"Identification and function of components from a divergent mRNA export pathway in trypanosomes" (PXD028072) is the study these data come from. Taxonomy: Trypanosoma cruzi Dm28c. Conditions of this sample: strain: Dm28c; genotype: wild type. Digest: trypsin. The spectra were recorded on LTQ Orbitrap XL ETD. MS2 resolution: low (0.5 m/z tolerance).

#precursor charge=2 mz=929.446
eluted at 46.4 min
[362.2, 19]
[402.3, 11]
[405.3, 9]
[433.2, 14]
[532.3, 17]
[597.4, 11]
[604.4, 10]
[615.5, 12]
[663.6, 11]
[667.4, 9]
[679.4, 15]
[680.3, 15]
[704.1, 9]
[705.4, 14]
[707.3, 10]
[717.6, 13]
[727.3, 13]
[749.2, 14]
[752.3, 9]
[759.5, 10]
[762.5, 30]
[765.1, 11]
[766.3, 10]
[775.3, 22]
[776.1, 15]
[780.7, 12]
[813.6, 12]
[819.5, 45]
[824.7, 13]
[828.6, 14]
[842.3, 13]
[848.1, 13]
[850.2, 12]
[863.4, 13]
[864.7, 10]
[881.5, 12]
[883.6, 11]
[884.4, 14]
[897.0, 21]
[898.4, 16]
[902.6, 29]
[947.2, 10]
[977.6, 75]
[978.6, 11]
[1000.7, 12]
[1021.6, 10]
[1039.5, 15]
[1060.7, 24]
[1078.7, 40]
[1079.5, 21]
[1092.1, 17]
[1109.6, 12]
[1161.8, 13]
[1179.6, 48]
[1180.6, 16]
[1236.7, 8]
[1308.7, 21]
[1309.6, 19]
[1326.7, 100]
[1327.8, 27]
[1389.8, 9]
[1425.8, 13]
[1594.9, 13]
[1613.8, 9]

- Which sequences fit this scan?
  VDM(+15.99)AVFTTGTGGTMAGVAR, 99%

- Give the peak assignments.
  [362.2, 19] b3
[402.3, 11] y4
[405.3, 9] a4
[433.2, 14] b4
[532.3, 17] b5
[597.4, 11] n/a
[604.4, 10] y6
[615.5, 12] n/a
[663.6, 11] n/a
[667.4, 9] n/a
[679.4, 15] b6
[680.3, 15] n/a
[704.1, 9] n/a
[705.4, 14] y7
[707.3, 10] n/a
[717.6, 13] n/a
[727.3, 13] n/a
[749.2, 14] y16²⁺
[752.3, 9] a7
[759.5, 10] n/a
[762.5, 30] y8
[765.1, 11] n/a
[766.3, 10] n/a
[775.3, 22] n/a
[776.1, 15] n/a
[780.7, 12] n/a
[813.6, 12] n/a
[819.5, 45] y9
[824.7, 13] n/a
[828.6, 14] n/a
[842.3, 13] n/a
[848.1, 13] n/a
[850.2, 12] n/a
[863.4, 13] b8-H2O
[864.7, 10] n/a
[881.5, 12] b8
[883.6, 11] n/a
[884.4, 14] n/a
[897.0, 21] n/a
[898.4, 16] n/a
[902.6, 29] n/a
[947.2, 10] n/a
[977.6, 75] y11
[978.6, 11] y11+i
[1000.7, 12] n/a
[1021.6, 10] n/a
[1039.5, 15] b10
[1060.7, 24] n/a
[1078.7, 40] y12
[1079.5, 21] y12+i
[1092.1, 17] n/a
[1109.6, 12] n/a
[1161.8, 13] n/a
[1179.6, 48] y13
[1180.6, 16] y13+i
[1236.7, 8] n/a
[1308.7, 21] y14-H2O
[1309.6, 19] n/a
[1326.7, 100] y14
[1327.8, 27] y14+i
[1389.8, 9] n/a
[1425.8, 13] y15
[1594.9, 13] n/a
[1613.8, 9] n/a

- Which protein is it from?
  cystathionine beta-synthase (C3747_207g93, A0A2V2VVZ5), residues 235 to 253; it is shared, with other genes numbering 24.

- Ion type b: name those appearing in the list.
  b3, b4, b5, b6, b8 and b10.